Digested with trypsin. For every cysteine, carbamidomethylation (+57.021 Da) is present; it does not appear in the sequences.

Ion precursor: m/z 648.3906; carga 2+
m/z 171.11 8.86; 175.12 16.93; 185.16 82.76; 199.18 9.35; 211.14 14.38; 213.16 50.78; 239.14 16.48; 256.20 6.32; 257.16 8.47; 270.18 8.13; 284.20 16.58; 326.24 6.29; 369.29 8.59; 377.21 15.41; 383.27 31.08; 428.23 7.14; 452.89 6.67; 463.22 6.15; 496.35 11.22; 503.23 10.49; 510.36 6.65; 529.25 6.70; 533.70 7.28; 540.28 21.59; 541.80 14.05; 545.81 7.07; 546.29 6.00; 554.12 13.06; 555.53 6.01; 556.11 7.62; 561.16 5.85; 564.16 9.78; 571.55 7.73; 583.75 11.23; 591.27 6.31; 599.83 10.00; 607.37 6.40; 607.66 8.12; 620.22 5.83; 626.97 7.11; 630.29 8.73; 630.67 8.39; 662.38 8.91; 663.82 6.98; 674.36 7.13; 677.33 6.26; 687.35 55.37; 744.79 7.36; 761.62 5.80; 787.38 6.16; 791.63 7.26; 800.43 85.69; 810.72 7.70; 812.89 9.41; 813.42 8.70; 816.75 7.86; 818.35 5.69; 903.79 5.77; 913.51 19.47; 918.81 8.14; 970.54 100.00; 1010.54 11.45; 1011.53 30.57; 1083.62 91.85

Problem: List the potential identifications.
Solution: VLLGLLFYTTR [0.99]

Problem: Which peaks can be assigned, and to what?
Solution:
  171.11 internal LG
  175.12 y1
  185.16 a2
  213.16 b2
  284.20 internal LLG
  326.24 b3
  377.21 y3
  383.27 b4
  496.35 b5
  540.28 y4
  687.35 y5
  800.43 y6
  913.51 y7
  970.54 y8
  1083.62 y9